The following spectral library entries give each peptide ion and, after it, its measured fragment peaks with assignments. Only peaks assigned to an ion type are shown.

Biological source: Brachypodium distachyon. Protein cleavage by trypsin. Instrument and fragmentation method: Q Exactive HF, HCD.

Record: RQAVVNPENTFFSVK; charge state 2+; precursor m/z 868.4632
120.081 / 81% [F immonium], 129.102 / 83% [y1-H2O], 130.086 / 43% [y1-NH3], 147.113 / 72% [y1], 235.110 / 12% [int. FS], 246.181 / 40% [y2],
333.213 / 64% [y3], 341.145 / 13% [int. NPE], 455.274 / 15% [b4], 480.282 / 45% [y4], 546.284 / 42% [b10-H2O++], 554.341 / 41% [b5],
555.283 / 54% [b10++], 619.820 / 12% [b11-H2O++], 627.356 / 15% [y5], 668.385 / 100% [b6], 859.953 / 39% [precursor-NH3++], 894.482 / 40% [b8],
1008.526 / 21% [b9], 1068.533 / 20% [y9], 1109.578 / 28% [b10], 1256.646 / 36% [b11], 1403.716 / 18% [b12], 1490.727 / 16% [b13],
1561.796 / 13% [y14-H2O]
Reliability: very strong

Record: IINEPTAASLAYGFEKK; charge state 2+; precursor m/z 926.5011
120.081 / 15% [F immonium], 129.103 / 37% [y1-H2O], 130.086 / 8% [y1-NH3], 136.076 / 8% [Y immonium], 147.113 / 21% [y1], 171.113 / 6% [int. PT-CO],
181.097 / 6% [int. PT-H2O], 199.107 / 10% [int. PT], 199.180 / 63% [a2], 200.140 / 4% [int. IN-CO], 216.098 / 22% [int. NE-CO], 226.082 / 21% [int. NE-H2O],
227.175 / 51% [b2], 228.135 / 15% [int. IN], 244.093 / 56% [int. NE], 252.135 / 4% [int. PTA-H2O], 270.144 / 6% [int. PTA], 275.208 / 12% [y2],
341.143 / 6% [int. NEP], 341.219 / 65% [b3], 357.175 / 21% [int. INE], 442.266 / 15% [a4], 453.236 / 5% [b4-NH3], 470.262 / 24% [b4],
551.320 / 6% [y4], 608.344 / 20% [y5], 683.362 / 5% [y13-NH3++], 691.876 / 15% [y13++], 692.371 / 18% [y13++ iso1], 747.374 / 5% [y14-H2O++],
771.400 / 18% [y6], 813.410 / 6% [y15++], 842.438 / 16% [y7], 955.521 / 9% [y8], 1042.559 / 23% [y9], 1113.589 / 18% [y10],
1184.613 / 9% [y11], 1285.664 / 12% [y12], 1364.717 / 5% [y13-H2O], 1382.733 / 100% [y13], 1511.750 / 5% [y14], 1625.817 / 17% [y15]
Reliability: very strong